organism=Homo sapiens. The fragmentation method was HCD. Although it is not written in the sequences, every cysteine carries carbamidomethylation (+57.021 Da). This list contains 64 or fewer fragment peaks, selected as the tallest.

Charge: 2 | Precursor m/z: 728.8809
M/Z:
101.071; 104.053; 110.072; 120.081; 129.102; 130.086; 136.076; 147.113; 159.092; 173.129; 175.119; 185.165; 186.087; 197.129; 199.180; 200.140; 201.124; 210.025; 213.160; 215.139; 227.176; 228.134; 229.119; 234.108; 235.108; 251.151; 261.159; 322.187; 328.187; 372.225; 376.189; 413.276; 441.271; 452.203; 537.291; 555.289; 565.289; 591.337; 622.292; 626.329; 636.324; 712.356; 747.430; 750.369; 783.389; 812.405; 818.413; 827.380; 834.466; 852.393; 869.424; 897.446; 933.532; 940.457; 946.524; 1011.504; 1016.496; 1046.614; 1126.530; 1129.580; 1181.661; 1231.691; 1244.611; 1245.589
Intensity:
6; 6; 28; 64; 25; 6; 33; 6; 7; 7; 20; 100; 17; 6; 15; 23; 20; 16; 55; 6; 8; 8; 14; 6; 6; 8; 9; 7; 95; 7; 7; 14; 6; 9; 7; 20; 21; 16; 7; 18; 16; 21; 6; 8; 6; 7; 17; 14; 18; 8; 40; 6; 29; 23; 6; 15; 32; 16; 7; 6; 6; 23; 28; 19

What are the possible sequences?
LVDLFGWAHLANT [99%]

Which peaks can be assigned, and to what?
immonium H (110.072), immonium F (120.081), immonium W (159.092), a2 (185.165), internal AN (186.087), internal DL-CO (201.124), b2 (213.160), internal DL (229.119), y2 (234.108), internal HL (251.151), internal LF (261.159), internal AHL (322.187), b3 (328.187), internal DLF (376.189), a4 (413.276), b4 (441.271), internal GWAH (452.203), y5 (555.289), y10²⁺ (565.289), y6 (626.329), y7 (812.405), y8-NH3 (852.393), y8 (869.424), y9 (1016.496), y10 (1129.580), y11 (1244.611)

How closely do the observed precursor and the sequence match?
The calculated m/z equals 728.8828; accordingly, the error equals -2.6 ppm.

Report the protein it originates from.
Gamma-adducin (ADD3, Q9UEY8), residues 147 to 159.